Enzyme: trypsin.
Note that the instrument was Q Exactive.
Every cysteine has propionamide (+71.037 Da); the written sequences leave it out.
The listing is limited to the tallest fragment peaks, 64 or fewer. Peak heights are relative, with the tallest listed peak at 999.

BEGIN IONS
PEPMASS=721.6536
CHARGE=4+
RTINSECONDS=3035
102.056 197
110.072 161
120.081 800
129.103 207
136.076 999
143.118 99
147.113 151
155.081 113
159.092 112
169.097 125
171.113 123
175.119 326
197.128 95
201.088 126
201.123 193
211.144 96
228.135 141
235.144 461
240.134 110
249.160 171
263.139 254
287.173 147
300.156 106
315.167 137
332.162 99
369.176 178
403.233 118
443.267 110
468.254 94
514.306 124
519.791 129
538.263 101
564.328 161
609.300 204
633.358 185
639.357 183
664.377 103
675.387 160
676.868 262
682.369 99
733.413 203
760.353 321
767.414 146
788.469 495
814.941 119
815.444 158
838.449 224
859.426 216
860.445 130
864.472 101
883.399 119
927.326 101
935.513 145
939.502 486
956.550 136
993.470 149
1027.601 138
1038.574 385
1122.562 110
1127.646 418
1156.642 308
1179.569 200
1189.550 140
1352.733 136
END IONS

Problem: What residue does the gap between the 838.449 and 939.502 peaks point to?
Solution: The separation is 101.053, consistent with threonine (T) at residue mass 101.048.

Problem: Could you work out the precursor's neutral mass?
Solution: 2882.585 Da, calculated as (m/z − 1.00728) × 4.

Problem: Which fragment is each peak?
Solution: {"immonium E": 102.056, "immonium H": 110.072, "immonium Y": 136.076, "int. GI-CO": 143.118, "b2-NH3": 169.097, "int. GI": 171.113, "y1": 175.119, "int. AE": 201.088, "int. LS": 201.123, "int. LP": 211.144, "int. QV": 228.135, "int. VY-CO": 235.144, "int. PAA": 240.134, "int. VY": 263.139, "int. AEV": 300.156, "int. LSGG": 315.167, "int. PAAE": 369.176, "y3": 403.233, "b8^2": 443.267, "b10^2": 514.306, "y9^2": 519.791, "y12^2": 633.358, "y5": 639.357, "b6": 675.387, "y13^2": 676.868, "y14^2": 733.413, "y6": 767.414, "b7": 788.469, "y15^2": 814.941, "y15^2 13C": 815.444, "y7": 838.449, "y16^2": 864.472, "y8": 939.502, "b9": 956.550, "b10": 1027.601, "y9": 1038.574, "b11": 1156.642, "y13": 1352.733}

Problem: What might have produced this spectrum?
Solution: KGQVVYLPAAEVYLSGGIVTAQHVVER
Probability correct: 99%
Runners-up: n/a